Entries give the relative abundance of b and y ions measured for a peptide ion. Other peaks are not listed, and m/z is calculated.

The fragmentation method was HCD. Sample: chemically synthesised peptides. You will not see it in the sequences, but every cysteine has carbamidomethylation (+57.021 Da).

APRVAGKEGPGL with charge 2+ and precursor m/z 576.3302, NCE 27
[
132.1019 (9%) (y1)
286.1761 (98%) (y3)
325.1983 (25%) (b3)
343.1976 (76%) (y4)
424.2667 (14%) (b4)
472.2402 (23%) (y5)
482.2722 (30%) (b10^2)
492.2853 (16%) (y10^2)
495.3038 (19%) (b5)
510.7829 (74%) (b11^2)
540.8116 (18%) (y11^2)
552.3253 (12%) (b6)
657.3566 (15%) (y7)
680.4202 (69%) (b7)
728.3937 (15%) (y8)
809.4628 (100%) (b8)
827.4622 (26%) (y9)
866.4843 (93%) (b9)
]

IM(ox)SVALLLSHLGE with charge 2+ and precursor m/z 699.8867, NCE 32
[
148.0604 (5%) (y1)
205.0819 (5%) (y2)
261.1267 (100%) (b2)
318.1660 (7%) (y3)
348.1588 (47%) (b3)
447.2272 (11%) (b4)
455.2249 (54%) (y4)
518.2643 (12%) (b5)
526.3110 (1%) (y10^2)
541.3074 (9%) (b10^2)
542.2569 (59%) (y5)
597.8494 (1%) (b11^2)
626.3601 (1%) (b12^2)
631.3484 (10%) (b6)
643.3447 (3%) (y12^2)
655.3409 (48%) (y6)
744.4324 (6%) (b7)
768.4250 (44%) (y7)
857.5165 (1%) (b8)
881.5091 (35%) (y8)
944.5485 (1%) (b9)
952.5462 (71%) (y9)
1051.6146 (16%) (y10)
1081.6074 (2%) (b10)
1138.6466 (76%) (y11)
1285.6820 (6%) (y12)
]

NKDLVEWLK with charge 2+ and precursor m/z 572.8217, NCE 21
[
147.1128 (15%) (y1)
243.1452 (29%) (b2)
260.1969 (7%) (y2)
358.1721 (15%) (b3)
443.2269 (1%) (b7^2)
446.2762 (13%) (y3)
471.2562 (10%) (b4)
499.7689 (1%) (b8^2)
515.8002 (19%) (y8^2)
570.3246 (13%) (b5)
575.3188 (18%) (y4)
674.3872 (21%) (y5)
699.3672 (11%) (b6)
787.4713 (23%) (y6)
885.4465 (8%) (b7)
902.4982 (100%) (y7)
998.5306 (17%) (b8)
]

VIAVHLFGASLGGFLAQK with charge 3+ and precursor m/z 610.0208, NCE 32
[
147.1128 (7%) (y1)
213.1598 (17%) (b2)
275.1714 (9%) (y2)
284.1969 (4%) (b3)
303.6841 (1%) (y5^2)
332.1949 (1%) (y6^2)
346.2085 (17%) (y3)
417.2476 (3%) (y8^2)
419.2527 (1%) (b8^2)
459.2926 (12%) (y4)
498.2873 (3%) (b10^2)
520.3242 (8%) (b5)
606.3610 (6%) (y5)
633.4083 (12%) (b6)
663.3824 (23%) (y6)
720.4039 (100%) (y7)
723.3986 (8%) (y14^2)
780.4767 (8%) (b7)
808.4514 (12%) (y16^2)
833.4880 (13%) (y8)
837.4981 (10%) (b8)
864.9934 (3%) (y17^2)
908.5353 (14%) (b9)
920.5200 (10%) (y9)
991.5571 (2%) (y10)
995.5673 (20%) (b10)
1048.5786 (9%) (y11)
1195.6470 (9%) (y12)
1308.7311 (4%) (y13)
]

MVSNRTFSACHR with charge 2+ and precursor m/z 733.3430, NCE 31
[
175.1190 (100%) (y1)
231.1162 (19%) (b2)
312.1779 (10%) (y2)
588.2922 (14%) (b5)
618.2886 (9%) (y10^2)
630.2776 (12%) (y5)
646.2872 (22%) (b11^2)
777.3461 (13%) (y6)
878.3937 (25%) (y7)
994.4775 (12%) (b9)
1154.5082 (17%) (b10)
1291.5670 (56%) (b11)
]

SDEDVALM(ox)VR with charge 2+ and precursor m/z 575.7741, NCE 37
[
175.1190 (23%) (y1)
203.0663 (85%) (b2)
274.1874 (14%) (y2)
303.1756 (1%) (y5^2)
332.1089 (21%) (b3)
352.7098 (1%) (y6^2)
421.2228 (24%) (y3)
447.1358 (36%) (b4)
534.3068 (41%) (y4)
546.2042 (3%) (b5)
605.3439 (100%) (y5)
617.2413 (1%) (b6)
704.4124 (31%) (y6)
730.3254 (5%) (b7)
819.4393 (28%) (y7)
948.4819 (10%) (y8)
]

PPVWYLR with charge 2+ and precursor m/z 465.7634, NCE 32
[
175.1190 (14%) (y1)
195.1128 (5%) (b2)
288.2030 (3%) (y2)
294.1812 (4%) (b3)
319.1765 (1%) (y4^2)
368.7107 (1%) (y5^2)
417.2371 (34%) (y6^2)
451.2664 (16%) (y3)
480.2605 (2%) (b4)
637.3456 (88%) (y4)
643.3239 (3%) (b5)
736.4141 (42%) (y5)
756.4079 (1%) (b6)
833.4669 (100%) (y6)
]

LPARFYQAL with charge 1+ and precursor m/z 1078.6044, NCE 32
[
211.1441 (5%) (b2)
282.1812 (4%) (b3)
438.2823 (22%) (b4)
585.3508 (5%) (b5)
748.4141 (13%) (b6)
797.4304 (7%) (y6)
868.4676 (7%) (y7)
876.4727 (10%) (b7)
947.5098 (15%) (b8)
965.5203 (100%) (y8)
]

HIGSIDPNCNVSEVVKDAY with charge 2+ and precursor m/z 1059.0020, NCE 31
[
251.1503 (55%) (b2)
395.2037 (9%) (b4)
496.2402 (43%) (y4)
508.2878 (9%) (b5)
595.3086 (24%) (y5)
604.2798 (31%) (b11^2)
623.3148 (100%) (b6)
712.3171 (8%) (b13^2)
761.8514 (9%) (b14^2)
910.4517 (8%) (y8)
932.9465 (23%) (b17^2)
968.4651 (15%) (b18^2)
994.4411 (9%) (b9)
1108.4840 (18%) (b10)
1123.5630 (10%) (y10)
1207.5525 (19%) (b11)
1423.6271 (25%) (b13)
1494.6893 (46%) (y13)
1522.6954 (28%) (b14)
1609.7163 (7%) (y14)
1621.7639 (22%) (b15)
1866.8538 (8%) (y17)
]

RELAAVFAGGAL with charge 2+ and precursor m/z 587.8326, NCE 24
[
132.1019 (17%) (y1)
203.1390 (25%) (y2)
260.1605 (7%) (y3)
286.1510 (1%) (b2)
317.1819 (15%) (y4)
320.6925 (2%) (b6^2)
388.2191 (12%) (y5)
394.2267 (21%) (b7^2)
399.2350 (2%) (b3)
429.7452 (41%) (b8^2)
458.2560 (60%) (b9^2)
470.2722 (3%) (b4)
486.7667 (100%) (b10^2)
522.2853 (19%) (b11^2)
535.2875 (12%) (y6)
541.3093 (6%) (b5)
634.3559 (2%) (y7)
640.3777 (23%) (b6)
705.3930 (1%) (y8)
776.4301 (1%) (y9)
787.4461 (15%) (b7)
858.4832 (12%) (b8)
915.5047 (6%) (b9)
972.5261 (18%) (b10)
1043.5632 (9%) (b11)
]